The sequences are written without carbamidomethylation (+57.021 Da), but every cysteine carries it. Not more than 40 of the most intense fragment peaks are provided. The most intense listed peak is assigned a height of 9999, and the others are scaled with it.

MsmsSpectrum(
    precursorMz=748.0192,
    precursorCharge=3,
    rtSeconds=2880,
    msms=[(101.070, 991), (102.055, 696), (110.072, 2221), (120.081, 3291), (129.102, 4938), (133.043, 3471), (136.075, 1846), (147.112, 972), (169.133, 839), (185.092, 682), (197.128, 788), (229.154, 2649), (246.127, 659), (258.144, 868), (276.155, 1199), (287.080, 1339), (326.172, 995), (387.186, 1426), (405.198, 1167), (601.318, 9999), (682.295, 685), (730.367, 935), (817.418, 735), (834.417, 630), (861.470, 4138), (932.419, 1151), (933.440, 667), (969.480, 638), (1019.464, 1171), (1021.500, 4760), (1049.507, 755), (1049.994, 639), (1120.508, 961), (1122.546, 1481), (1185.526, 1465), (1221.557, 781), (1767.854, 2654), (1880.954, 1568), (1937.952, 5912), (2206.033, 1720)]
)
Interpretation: GSCGLSRVDSTTCLFPVEEK
Reliability: 99%
Competing matches: n/a
Formula: C93H152N26O34S2; Monoisotopic mass: 2241.0406 Da; Matched intensity: 80%; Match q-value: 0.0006; Protein's organism: Mus musculus; Precursor neutral mass: 2241.036 Da
Fragment annotation:
y5+	601.318
y17+	1937.952
y1-H2O+	129.102
y8+	1021.500
y7+	861.470
immonium C(cam)	133.043
immonium F	120.081
y15+	1767.854
y16+	1880.954
y9+	1122.546
y3-H2O+	387.186
b3-H2O+	287.080
y2+	276.155
b10+	1019.464
y3+	405.198
b9+	932.419
PVE internal	326.172
y1+	147.112
b11+	1120.508
y6-H2O+	730.367
y2-H2O+	258.144
PV-CO internal	169.133
PV internal	197.128
b12+	1221.557
y18++	1049.507
immonium E	102.055
b13-H2O++	682.295
y17++	969.480

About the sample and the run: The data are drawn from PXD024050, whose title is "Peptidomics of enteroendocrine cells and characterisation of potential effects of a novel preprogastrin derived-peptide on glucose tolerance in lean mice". Sample source (organism): Mus musculus. Protease: trypsin. What were the spectra measured on? Q Exactive.